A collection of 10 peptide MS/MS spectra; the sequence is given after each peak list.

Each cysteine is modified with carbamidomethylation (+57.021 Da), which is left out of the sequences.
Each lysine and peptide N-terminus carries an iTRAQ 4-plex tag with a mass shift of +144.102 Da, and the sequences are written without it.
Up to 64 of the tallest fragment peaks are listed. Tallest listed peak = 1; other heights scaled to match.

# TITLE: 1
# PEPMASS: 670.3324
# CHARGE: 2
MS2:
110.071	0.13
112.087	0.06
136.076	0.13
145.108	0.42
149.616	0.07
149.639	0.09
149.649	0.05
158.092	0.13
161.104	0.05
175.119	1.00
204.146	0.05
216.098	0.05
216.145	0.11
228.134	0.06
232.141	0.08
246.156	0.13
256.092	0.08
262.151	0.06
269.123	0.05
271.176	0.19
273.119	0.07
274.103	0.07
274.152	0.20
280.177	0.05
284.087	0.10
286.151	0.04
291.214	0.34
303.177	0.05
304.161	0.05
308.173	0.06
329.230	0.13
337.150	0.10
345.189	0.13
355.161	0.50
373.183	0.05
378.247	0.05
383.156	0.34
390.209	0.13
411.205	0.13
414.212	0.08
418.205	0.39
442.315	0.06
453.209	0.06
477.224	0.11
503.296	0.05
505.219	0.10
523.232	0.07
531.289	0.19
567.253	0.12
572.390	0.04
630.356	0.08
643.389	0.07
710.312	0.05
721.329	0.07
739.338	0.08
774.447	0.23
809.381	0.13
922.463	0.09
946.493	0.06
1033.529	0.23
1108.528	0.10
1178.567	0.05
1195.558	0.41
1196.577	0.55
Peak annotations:
imm. R-17 112.09
imm. Y 136.08
whole tag 145.11
y(1)-17 158.09
y(1) 175.12
a(1) 204.15
b(1) 232.14
y(2)-17 273.12
a(3) 390.21
b(3) 418.21
y(3) 453.21
a(4) 503.30
b(4) 531.29
b(5) 630.36
y(5) 710.31
y(6) 809.38
y(7) 922.46
y(9) 1108.53
First choice: SGEIVQEYDR - almost certain, 99%
Calculated mass: 1338.6537 Da; Bonds covered: 6 of 9; Protein's organism: Mus musculus

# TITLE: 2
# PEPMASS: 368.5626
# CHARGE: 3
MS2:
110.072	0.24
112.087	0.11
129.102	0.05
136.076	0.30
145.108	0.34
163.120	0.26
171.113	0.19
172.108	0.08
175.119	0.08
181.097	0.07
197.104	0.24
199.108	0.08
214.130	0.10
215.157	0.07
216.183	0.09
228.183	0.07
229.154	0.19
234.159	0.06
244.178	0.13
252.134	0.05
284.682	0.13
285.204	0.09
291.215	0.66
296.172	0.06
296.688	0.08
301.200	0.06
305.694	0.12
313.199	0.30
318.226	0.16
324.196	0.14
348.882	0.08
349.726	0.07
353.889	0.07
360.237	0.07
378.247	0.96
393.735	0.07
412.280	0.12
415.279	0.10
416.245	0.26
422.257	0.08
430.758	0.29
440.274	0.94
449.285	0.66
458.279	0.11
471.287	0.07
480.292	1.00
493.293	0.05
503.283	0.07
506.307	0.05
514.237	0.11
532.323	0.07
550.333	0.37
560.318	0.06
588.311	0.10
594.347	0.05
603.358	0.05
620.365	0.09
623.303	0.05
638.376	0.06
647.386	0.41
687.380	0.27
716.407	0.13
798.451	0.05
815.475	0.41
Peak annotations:
imm. R-17 112.09
whole tag 145.11
int PT-28 171.11
int PT-18 181.10
int PT 199.11
int GR 214.13
a(1) 216.18
b(3)^2 229.15
b(1) 244.18
y(1) 291.22
b(2) 301.20
y(5)^2 324.20
y(2)-18 360.24
y(2) 378.25
y(6)-17^2 393.74
y(7)^2 430.76
b(3)-17 440.27
y(3) 449.29
y(4)-18 532.32
y(4) 550.33
b(5)-17 638.38
y(5) 647.39
First choice: VGRPTASK - almost certain, 99%
Calculated mass: 1102.6702 Da; Bonds covered: 7 of 7; Protein's organism: Mus musculus

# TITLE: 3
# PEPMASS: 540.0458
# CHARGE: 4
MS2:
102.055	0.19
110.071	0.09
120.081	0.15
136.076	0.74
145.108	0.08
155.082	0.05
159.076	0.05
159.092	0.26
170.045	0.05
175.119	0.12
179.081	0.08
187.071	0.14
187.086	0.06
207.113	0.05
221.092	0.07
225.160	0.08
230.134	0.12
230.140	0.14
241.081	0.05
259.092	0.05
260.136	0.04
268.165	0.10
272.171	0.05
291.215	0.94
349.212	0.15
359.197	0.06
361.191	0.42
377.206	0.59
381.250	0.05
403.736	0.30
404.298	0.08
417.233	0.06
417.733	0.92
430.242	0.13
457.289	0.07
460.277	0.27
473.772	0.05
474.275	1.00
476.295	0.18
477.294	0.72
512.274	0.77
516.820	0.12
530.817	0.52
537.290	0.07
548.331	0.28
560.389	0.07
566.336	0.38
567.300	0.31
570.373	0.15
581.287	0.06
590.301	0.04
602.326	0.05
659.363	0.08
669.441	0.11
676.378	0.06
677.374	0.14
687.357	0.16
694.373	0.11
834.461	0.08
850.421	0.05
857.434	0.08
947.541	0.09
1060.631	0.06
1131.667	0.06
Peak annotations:
imm. E 102.06
imm. H 110.07
imm. Y 136.08
whole tag 145.11
int PG 155.08
int GE-28 159.08
imm. W 159.09
int GE 187.07
int YG 221.09
int EE-18 241.08
int EE 259.09
b(1) 260.14
int PGL 268.17
y(1) 291.22
b(6)^2 361.19
int PGLL 381.25
b(7)^2 417.73
b(3) 430.24
b(8)^2 474.28
y(2) 477.29
b(9)^2 530.82
y(3) 548.33
b(10)^2 566.34
b(4) 567.30
y(4)-18 659.36
b(12)^2 676.38
y(4) 677.37
b(7) 834.46
b(8) 947.54
b(9) 1060.63
b(10) 1131.67
First choice: DLGHPGLLLAYGEEAWK - almost certain, 99%
Calculated mass: 2156.1510 Da; Bonds covered: 13 of 16; Protein's organism: Mus musculus

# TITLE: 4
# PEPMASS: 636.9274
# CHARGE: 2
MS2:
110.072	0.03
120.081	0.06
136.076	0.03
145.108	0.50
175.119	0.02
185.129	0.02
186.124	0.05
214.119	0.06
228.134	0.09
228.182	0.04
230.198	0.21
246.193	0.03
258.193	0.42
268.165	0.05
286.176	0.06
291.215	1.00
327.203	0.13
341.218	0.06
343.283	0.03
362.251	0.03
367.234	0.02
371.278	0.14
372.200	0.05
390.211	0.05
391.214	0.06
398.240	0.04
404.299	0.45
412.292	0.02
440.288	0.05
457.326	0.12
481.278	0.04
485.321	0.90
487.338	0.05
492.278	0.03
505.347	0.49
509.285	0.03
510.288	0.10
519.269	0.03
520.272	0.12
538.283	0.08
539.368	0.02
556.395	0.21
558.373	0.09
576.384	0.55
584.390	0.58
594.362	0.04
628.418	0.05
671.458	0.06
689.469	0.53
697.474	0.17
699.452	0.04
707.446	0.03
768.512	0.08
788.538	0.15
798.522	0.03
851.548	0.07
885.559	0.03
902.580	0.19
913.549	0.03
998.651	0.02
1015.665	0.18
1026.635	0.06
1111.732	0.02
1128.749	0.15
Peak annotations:
whole tag 145.11
int LA 185.13
int NV-28 186.12
int NV 214.12
int LN 228.13
a(1) 230.20
b(1) 258.19
int LAT-18 268.17
int LAT 286.18
y(1) 291.22
int LNV 327.20
a(2) 343.28
b(2) 371.28
int NVLA 398.24
y(2) 404.30
int LNVL 440.29
a(3) 457.33
b(3) 485.32
y(3)-18 487.34
y(3) 505.35
a(4) 556.40
y(4)-18 558.37
y(4) 576.38
b(4) 584.39
precursor-17^2 628.42
y(5)-18 671.46
y(5) 689.47
b(5) 697.47
b(6) 768.51
y(6) 788.54
b(7)-18 851.55
y(7)-17 885.56
y(7) 902.58
y(8) 1015.67
First choice: LLNVLATIK - almost certain, 99%
Calculated mass: 1271.8420 Da; Bonds covered: 8 of 8; Protein's organism: Mus musculus

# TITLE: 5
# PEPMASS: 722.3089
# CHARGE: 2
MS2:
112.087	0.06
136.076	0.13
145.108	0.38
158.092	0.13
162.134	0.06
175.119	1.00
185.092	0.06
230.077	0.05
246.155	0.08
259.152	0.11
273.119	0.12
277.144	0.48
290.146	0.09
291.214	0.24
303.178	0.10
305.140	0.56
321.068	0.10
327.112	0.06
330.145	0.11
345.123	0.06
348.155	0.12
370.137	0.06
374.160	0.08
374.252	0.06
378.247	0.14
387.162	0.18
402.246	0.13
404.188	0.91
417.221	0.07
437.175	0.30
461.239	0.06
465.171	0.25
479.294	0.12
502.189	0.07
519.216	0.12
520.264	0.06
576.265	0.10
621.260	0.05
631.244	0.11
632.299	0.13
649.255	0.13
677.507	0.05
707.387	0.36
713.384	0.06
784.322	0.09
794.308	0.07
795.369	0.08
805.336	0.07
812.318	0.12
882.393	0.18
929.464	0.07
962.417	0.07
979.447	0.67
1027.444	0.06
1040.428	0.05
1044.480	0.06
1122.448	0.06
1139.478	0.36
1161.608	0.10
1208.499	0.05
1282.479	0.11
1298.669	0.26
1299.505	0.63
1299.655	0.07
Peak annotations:
imm. R-17 112.09
imm. Y 136.08
whole tag 145.11
y(1)-17 158.09
y(1) 175.12
int PS 185.09
int DN 230.08
y(2)-17 273.12
a(1) 277.14
y(2) 290.15
b(1) 305.14
int CPS-18 327.11
int PSY-18 330.15
int CPS 345.12
int PSY 348.16
y(3)-17 387.16
y(3) 404.19
a(2) 437.18
int PSYL 461.24
b(2) 465.17
y(4)-17 502.19
y(4) 519.22
int PSYLD 576.27
a(4) 621.26
b(4)-18 631.24
y(5) 632.30
b(4) 649.26
a(5) 784.32
b(5)-18 794.31
y(6) 795.37
b(5) 812.32
y(7) 882.39
y(8)-17 962.42
y(8) 979.45
b(7) 1040.43
y(9)-17 1122.45
y(9) 1139.48
First choice: CCPSYLDNDR - almost certain, 99%
Calculated mass: 1442.6040 Da; Bonds covered: 9 of 9; Protein's organism: Mus musculus

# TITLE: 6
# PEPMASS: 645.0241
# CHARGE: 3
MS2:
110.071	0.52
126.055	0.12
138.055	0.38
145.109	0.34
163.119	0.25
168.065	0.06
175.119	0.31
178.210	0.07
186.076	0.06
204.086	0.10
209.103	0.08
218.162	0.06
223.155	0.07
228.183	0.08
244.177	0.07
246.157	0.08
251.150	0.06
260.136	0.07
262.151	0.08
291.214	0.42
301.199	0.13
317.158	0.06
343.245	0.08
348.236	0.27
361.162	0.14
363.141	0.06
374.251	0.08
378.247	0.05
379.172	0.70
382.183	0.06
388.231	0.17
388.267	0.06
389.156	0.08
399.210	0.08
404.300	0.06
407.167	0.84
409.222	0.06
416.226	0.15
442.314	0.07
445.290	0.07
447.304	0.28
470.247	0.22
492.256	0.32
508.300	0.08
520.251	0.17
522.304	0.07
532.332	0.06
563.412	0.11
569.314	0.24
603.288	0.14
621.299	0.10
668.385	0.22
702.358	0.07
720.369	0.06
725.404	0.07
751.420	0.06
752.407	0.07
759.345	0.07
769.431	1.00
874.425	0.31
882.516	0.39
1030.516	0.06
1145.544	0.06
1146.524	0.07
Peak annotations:
imm. H 110.07
whole tag 145.11
b(1) 244.18
y(1) 291.21
y(6)^2 508.30
y(2) 563.41
First choice: VFQGNLDNNSHKK - highly likely, 90%
Calculated mass: 1932.0543 Da; Bonds covered: 4 of 12; Protein's organism: Mus musculus

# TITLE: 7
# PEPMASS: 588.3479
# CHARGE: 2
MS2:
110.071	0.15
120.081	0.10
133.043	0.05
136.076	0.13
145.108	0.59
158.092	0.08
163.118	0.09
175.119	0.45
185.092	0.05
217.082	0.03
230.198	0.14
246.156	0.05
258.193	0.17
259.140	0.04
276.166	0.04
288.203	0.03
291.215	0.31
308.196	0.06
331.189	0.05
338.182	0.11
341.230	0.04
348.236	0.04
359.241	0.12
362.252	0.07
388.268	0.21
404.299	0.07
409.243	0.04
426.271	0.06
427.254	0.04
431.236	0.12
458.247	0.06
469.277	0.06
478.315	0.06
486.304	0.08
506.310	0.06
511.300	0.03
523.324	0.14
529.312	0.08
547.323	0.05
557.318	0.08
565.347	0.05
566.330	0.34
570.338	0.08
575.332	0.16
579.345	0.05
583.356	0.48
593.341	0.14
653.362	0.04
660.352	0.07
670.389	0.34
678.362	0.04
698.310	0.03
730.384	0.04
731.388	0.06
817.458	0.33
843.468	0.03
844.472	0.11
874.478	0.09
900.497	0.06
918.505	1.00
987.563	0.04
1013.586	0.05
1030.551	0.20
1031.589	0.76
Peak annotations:
imm. F 120.08
whole tag 145.11
y(1)-17 158.09
y(1) 175.12
int SP 185.09
a(1) 230.20
b(1) 258.19
y(2)-17 259.14
y(2) 276.17
int PPL 308.20
b(2)-18 341.23
b(2) 359.24
int PPLT 409.24
y(4)-17 469.28
a(3) 478.32
y(4) 486.30
b(3) 506.31
y(5)-18 565.35
y(5)-17 566.33
b(4)-18 575.33
precursor-18^2 579.35
y(5) 583.36
b(4) 593.34
y(6)-17 653.36
y(6) 670.39
y(7) 817.46
y(8)-18 900.50
y(8) 918.51
First choice: ITFSPPLTR - almost certain, 99%
Calculated mass: 1174.6832 Da; Bonds covered: 7 of 8; Protein's organism: Mus musculus

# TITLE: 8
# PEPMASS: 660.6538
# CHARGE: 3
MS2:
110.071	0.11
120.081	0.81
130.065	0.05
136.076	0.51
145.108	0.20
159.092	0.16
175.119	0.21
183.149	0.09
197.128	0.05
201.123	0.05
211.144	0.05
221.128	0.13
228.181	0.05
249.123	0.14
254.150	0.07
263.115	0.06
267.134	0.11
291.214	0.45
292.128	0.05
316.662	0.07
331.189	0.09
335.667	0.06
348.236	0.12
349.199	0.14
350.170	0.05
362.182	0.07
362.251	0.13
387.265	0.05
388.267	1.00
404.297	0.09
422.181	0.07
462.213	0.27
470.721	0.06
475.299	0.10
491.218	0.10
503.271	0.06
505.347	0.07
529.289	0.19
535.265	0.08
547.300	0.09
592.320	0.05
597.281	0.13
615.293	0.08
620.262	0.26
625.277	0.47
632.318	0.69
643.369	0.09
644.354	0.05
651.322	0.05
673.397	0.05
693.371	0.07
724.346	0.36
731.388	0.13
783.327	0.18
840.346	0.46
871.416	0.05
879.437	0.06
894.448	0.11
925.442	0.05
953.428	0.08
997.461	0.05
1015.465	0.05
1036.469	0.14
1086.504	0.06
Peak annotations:
imm. F 120.08
imm. Y 136.08
whole tag 145.11
y(1) 175.12
int PL-28 183.15
int VP 197.13
int LS 201.12
int PL 211.14
int FSG 292.13
y(5)^2 316.66
y(3) 422.18
b(3) 462.21
y(4) 535.27
a(4) 597.28
y(5)-17 615.29
b(4) 625.28
y(5) 632.32
b(5) 724.35
y(6) 731.39
b(6) 871.42
y(7) 894.45
b(8)-18 997.46
b(8) 1015.47
b(9) 1086.50
First choice: DMAYVFSGAYVPLSCR - almost certain, 99%
Calculated mass: 1978.9403 Da; Bonds covered: 11 of 15; Protein's organism: Mus musculus

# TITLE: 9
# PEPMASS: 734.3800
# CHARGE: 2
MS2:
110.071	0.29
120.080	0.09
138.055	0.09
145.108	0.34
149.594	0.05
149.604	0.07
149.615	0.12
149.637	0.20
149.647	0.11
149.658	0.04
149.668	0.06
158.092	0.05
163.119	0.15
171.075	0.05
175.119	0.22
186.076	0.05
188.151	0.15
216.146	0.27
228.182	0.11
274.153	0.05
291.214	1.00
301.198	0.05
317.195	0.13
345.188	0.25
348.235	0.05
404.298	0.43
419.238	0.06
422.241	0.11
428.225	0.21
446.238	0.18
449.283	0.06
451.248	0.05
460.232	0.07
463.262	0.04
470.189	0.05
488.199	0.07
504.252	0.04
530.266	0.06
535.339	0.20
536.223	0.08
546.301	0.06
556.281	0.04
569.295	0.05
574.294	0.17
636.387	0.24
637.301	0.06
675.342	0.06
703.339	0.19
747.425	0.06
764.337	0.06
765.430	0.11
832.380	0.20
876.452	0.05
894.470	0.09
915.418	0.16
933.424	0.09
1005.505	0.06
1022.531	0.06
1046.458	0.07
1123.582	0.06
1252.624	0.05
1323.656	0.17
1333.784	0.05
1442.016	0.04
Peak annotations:
whole tag 145.11
a(1) 188.15
b(1) 216.15
y(1) 291.21
a(2) 317.20
b(2) 345.19
y(2) 404.30
b(3)-18 428.23
b(3) 446.24
int ETQE 488.20
y(3) 535.34
a(4) 546.30
b(4)-18 556.28
b(4) 574.29
y(4) 636.39
a(5) 675.34
b(5) 703.34
y(5)-18 747.43
y(5) 765.43
b(6) 832.38
y(6)-18 876.45
y(6) 894.47
b(7)-18 915.42
b(7) 933.42
y(7)-17 1005.51
y(7) 1022.53
b(8)-18 1046.46
y(8) 1123.58
y(9) 1252.62
First choice: AETQEETMIK - almost certain, 99%
Calculated mass: 1466.7530 Da; Bonds covered: 9 of 9; Protein's organism: Mus musculus

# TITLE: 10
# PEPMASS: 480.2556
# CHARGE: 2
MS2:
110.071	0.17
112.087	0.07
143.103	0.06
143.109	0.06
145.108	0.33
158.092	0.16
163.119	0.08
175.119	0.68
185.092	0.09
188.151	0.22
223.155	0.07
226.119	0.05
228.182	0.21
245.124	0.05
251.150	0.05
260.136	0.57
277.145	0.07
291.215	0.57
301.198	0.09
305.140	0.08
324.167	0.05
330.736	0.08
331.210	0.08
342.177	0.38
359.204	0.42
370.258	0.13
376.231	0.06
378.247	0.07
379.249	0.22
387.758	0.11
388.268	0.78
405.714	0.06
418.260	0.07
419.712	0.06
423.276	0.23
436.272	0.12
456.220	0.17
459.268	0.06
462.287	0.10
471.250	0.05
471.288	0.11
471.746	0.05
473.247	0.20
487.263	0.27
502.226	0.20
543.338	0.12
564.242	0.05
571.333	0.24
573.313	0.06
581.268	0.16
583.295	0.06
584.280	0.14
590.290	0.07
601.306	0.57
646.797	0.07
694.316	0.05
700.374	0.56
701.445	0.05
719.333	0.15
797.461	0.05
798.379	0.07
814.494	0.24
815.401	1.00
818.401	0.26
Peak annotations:
imm. R-17 112.09
whole tag 145.11
y(1)-17 158.09
y(1) 175.12
y(2)-17 245.12
b(1) 260.14
a(2) 331.21
y(3)-17 342.18
b(2) 359.20
y(4)-17 456.22
a(3) 459.27
precursor-18^2 471.25
precursor-17^2 471.75
y(4) 473.25
b(3) 487.26
a(4) 573.31
b(4)-18 583.30
b(4)-17 584.28
b(4) 601.31
y(6) 700.37
First choice: DVQNPSR - almost certain, 99%
Calculated mass: 958.4954 Da; Bonds covered: 5 of 6; Protein's organism: Mus musculus

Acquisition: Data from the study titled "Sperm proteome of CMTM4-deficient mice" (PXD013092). Organism(s): Mus musculus. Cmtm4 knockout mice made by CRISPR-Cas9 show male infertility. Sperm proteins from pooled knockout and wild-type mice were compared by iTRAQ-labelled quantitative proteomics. Experimental condition: material: sperm; itraq mix: Cmtm4 knockout and wild type. The protease used was trypsin. Acquisition was done on Q Exactive.